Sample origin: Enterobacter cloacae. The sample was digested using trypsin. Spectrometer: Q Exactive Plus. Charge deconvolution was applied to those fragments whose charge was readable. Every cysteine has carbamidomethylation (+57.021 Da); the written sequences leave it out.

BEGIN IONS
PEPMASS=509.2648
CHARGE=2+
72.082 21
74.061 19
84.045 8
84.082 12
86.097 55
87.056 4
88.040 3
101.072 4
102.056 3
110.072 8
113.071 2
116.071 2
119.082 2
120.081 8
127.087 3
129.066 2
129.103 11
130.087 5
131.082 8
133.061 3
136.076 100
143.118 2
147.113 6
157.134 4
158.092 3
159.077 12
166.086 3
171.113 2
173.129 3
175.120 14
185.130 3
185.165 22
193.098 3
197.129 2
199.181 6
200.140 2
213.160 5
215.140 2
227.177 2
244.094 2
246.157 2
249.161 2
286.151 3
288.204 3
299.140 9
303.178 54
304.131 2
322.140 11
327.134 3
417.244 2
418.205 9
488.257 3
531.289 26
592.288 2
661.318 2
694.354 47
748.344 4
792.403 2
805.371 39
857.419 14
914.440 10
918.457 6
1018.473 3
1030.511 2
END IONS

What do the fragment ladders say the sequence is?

The neutral mass is 1016.515 Da for the 2+ precursor at m/z 509.2648.

The y ions, taken from the C-terminus, build up from water plus a proton (19.018):
y1 175.120: +156.102 = R
y2 288.204: +113.084 = L/I
y3 417.244: +129.040 = E
y5 661.318: +244.074 = a gap (could be D + E, or M(+15.99) + P, in either order)
y6 748.344: +87.026 = S
y7 805.371: +57.027 = G
y8 918.457: +113.086 = L/I
The last y ion falls 99.07 short of MH+, which corresponds to V

Partial sequence: VLGS{244.074}ELR. L stands for leucine or isoleucine, which have the same mass.

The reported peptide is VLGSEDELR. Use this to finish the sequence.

Gap 244.074 -> ED (244.070)
Calculated mass 1016.514 Da; observed 1016.515 Da.

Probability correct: 99%
Peaks accounted for: {"y1 +R": 175.120, "y2 +L": 288.204, "y3 +E": 417.244, "y5 +ED": 661.318, "y6 +S": 748.344, "y7 +G": 805.371, "y8 +L": 918.457, "b2 +VL": 213.160, "y1-NH3": 158.092, "a2": 185.165, "Imm-V": 72.082, "Imm-E-H2O": 84.045, "Imm-L/I": 86.097, "Imm-D": 88.040, "Imm-E": 102.056}